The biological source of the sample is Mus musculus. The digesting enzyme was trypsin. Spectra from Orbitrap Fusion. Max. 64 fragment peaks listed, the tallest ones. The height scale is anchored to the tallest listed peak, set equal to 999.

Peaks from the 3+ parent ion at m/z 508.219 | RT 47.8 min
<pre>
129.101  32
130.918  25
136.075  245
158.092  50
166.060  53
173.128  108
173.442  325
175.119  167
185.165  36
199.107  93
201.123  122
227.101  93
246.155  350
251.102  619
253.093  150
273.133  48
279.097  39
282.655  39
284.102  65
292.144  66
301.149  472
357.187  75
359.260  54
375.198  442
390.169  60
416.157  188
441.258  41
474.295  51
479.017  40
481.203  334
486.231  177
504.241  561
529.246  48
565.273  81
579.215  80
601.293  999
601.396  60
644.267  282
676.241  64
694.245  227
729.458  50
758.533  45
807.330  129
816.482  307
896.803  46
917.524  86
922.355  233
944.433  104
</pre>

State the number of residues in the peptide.
The peptide is 12 residues long.

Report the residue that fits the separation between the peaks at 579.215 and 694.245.
Spacing 115.030 -> aspartate (D), residue mass 115.027.

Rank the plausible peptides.
DYYHDLDPEEAR
How sure: 98%

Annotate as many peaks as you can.
175.119 y1 | 246.155 y2 | 375.198 y3 | 504.241 y4 | 601.293 y5 | 301.149 y5^2+ | 944.433 y8 | 279.097 b2 | 579.215 b4 | 694.245 b5 | 807.330 b6 | 922.355 b7 | 158.092 y1-17 | 357.187 y3-18 | 486.231 y4-18 | 292.144 y5-18^2+ | 676.241 b5-18 | 251.102 a2 | 199.107 int. PE-28 | 227.101 int. PE | 253.093 int. HD | 416.157 int. YHD | 481.203 int. HDLD | 136.075 Y immonium

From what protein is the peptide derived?
Heat shock 70 kDa protein 12B (Hspa12b, Q9CZJ2), residues 124 to 135.

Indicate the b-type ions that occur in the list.
b2, b4, b5, b6 and b7.

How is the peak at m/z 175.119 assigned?
m/z 175.119, ion y1, the last residue (R), charge 1+.